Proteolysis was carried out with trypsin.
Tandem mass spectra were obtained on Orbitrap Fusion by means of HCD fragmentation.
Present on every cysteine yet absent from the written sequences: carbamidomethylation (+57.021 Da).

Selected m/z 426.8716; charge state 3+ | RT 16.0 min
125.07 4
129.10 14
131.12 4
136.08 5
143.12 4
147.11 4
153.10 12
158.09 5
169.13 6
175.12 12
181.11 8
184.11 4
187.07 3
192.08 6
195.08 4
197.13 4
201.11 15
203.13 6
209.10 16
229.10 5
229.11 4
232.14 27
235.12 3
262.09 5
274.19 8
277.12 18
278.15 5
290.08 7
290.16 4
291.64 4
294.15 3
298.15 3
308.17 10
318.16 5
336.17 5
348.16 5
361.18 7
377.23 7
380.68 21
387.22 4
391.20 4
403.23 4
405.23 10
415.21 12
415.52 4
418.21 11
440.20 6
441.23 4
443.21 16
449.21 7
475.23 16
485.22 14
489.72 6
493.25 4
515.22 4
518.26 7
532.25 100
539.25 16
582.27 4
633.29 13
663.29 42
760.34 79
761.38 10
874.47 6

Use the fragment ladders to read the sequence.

The neutral mass calculated from the precursor m/z 426.8716 and charge 3+ is 1277.593 Da.

Series: y; read from: C-terminus; start: water plus a proton (19.018):
y1 175.12: +156.10 = R
y2 232.14: +57.02 = G
y3 361.18: +129.04 = E
y4 418.21: +57.03 = G
y5 475.23: +57.02 = G
y6 532.25: +57.02 = G
y7 663.29: +131.04 = M
y8 760.34: +97.05 = P
Interval from the last y ion to the full peptide (MH+): 518.26 = a stretch that the mass alone does not identify

These singly charged ions give only part of the sequence: [518.26]PMGGGEGR.

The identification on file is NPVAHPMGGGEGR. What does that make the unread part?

- NPVAH: calculated 518.260, observed 518.26
Whole peptide: calculated 1277.594 Da, measured 1277.593.

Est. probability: 0.99
Interpreted peaks:
532.25 → y6
760.34 → y8
663.29 → y7
232.14 → y2
380.68 → y8²⁺
475.23 → y5
209.10 → internal AH
201.11 → internal PM-CO
175.12 → y1
418.21 → y4
308.17 → internal VAH
405.23 → internal PVAH
181.11 → internal AH-CO
361.18 → y3
449.21 → y9²⁺
440.20 → y9-H2O²⁺
169.13 → internal PV-CO
158.09 → y1-NH3
229.10 → internal PM
515.22 → y6-NH3
197.13 → internal PV
229.11 → y5-H2O²⁺
195.08 → b2-NH3
184.11 → a2
187.07 → internal GE
294.15 → b3-NH3
235.12 → internal HP